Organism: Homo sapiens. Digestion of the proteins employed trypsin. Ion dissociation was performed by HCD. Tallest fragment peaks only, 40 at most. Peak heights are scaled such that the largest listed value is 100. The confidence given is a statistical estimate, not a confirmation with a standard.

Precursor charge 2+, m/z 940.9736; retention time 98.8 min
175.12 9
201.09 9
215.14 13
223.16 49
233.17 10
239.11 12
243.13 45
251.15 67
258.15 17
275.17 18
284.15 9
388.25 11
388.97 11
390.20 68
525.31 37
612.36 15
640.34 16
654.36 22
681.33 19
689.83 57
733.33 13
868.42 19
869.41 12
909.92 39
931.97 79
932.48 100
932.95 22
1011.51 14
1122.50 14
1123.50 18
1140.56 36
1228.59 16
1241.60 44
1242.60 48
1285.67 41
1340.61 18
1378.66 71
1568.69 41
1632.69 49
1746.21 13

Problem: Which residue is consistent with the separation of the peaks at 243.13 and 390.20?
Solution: The step is 147.07; phenylalanine (F) has residue mass 147.07 and matches it.

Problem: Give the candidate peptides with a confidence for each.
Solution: ELFIHTEELDEHLQK [0.99]

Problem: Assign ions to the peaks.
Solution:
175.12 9 ?
201.09 9 ?
215.14 13 a2
223.16 49 IH-CO internal
233.17 10 ?
239.11 12 HT internal
243.13 45 b2
251.15 67 IH internal
258.15 17 y2-NH3
275.17 18 y2
284.15 9 ?
388.25 11 y3
388.97 11 ?
390.20 68 b3
525.31 37 y4
612.36 15 ?
640.34 16 b5
654.36 22 y5
681.33 19 ?
689.83 57 y11++
733.33 13 ?
868.42 19 ?
869.41 12 ?
909.92 39 ?
931.97 79 precursor-H2O++
932.48 100 precursor-H2O++ isotope
932.95 22 ?
1011.51 14 y8
1122.50 14 ?
1123.50 18 ?
1140.56 36 y9
1228.59 16 ?
1241.60 44 y10
1242.60 48 y10 isotope
1285.67 41 ?
1340.61 18 ?
1378.66 71 y11
1568.69 41 ?
1632.69 49 ?
1746.21 13 ?

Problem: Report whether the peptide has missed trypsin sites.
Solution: Zero missed sites.

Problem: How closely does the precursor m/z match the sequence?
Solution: By calculation the m/z is 940.9731, which means an error of +0.6 ppm.